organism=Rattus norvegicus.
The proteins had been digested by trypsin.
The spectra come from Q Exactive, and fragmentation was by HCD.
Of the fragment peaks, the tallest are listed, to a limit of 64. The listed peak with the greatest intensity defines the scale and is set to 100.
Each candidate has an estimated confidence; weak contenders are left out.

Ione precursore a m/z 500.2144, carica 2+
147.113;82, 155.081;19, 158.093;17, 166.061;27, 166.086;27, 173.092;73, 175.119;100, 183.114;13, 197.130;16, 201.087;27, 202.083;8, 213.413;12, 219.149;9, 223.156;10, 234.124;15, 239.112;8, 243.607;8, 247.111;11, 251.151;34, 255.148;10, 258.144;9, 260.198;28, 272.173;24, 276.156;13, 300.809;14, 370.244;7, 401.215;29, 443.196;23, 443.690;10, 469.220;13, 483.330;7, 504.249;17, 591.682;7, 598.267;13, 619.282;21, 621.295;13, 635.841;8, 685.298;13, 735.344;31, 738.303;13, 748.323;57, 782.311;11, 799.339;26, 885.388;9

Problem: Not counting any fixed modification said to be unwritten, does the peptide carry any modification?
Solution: Affirmative: oxidation on M7.

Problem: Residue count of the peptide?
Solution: A total of 8 residues.

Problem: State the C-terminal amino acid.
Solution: Residue: arginine (R).

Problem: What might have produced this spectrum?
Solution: AENSEFM[+15.9949]R - confident

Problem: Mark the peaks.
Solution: y1-NH3 = 158.09, a2 = 173.09, y1 = 175.12, b2 = 201.09, y3 = 469.22, y4 = 598.27, y5-CH4SO = 621.30, y5 = 685.30, y6-CH4SO = 735.34, y6-NH3 = 782.31, y6 = 799.34

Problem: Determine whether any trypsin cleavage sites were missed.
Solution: There are none.

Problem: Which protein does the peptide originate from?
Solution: Heme oxygenase 1 (Hmox1, P06762), residues 28 to 35.